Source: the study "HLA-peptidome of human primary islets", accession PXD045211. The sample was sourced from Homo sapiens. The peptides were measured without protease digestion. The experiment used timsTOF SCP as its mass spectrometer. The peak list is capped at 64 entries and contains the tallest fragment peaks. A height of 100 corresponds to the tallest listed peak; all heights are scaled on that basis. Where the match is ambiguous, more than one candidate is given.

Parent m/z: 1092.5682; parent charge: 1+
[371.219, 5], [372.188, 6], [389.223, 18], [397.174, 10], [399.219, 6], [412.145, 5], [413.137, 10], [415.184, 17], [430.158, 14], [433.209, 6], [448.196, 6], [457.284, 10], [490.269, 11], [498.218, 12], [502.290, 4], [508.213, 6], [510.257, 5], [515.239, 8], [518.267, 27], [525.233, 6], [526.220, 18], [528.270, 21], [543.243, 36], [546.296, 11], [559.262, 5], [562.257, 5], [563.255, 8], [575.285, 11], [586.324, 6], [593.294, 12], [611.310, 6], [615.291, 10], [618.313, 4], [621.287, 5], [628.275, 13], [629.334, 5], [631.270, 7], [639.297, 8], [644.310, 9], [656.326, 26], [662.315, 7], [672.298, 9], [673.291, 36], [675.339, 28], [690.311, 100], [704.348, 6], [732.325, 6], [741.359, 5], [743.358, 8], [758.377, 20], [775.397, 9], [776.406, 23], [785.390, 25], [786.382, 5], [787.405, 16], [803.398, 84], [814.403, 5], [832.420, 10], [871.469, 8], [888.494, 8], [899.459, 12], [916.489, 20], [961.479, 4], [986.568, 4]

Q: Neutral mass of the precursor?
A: The value is 1091.561 Da, the product of (m/z − 1.00728) and 1.

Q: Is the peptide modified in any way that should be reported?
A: Negative.

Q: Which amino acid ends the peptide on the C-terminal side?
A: Alanine, symbol A.

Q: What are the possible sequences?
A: FLQEGDLISA (99%)

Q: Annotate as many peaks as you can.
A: b3 389.223 | EGDL internal 415.184 | QEGD internal 430.158 | a4 490.269 | b4 518.267 | b5 575.285 | a6 662.315 | b6-H2O 672.298 | b6-NH3 673.291 | b6 690.311 | y7 704.348 | a7 775.397 | b7-H2O 785.390 | b7-NH3 786.382 | b7 803.398 | y8-H2O 814.403 | y8 832.420 | a8 888.494 | b8-NH3 899.459 | b8 916.489

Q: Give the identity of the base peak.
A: m/z 690.311 represents b6, namely the first 6 residues (FLQEGD), charge 1+.

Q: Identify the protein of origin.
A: Exosome complex component RRP4 (EXOSC2, Q13868), residues 134 to 143.

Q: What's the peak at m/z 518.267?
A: That's b4 at m/z 518.267, in other words the first 4 residues (FLQE), charge 1+.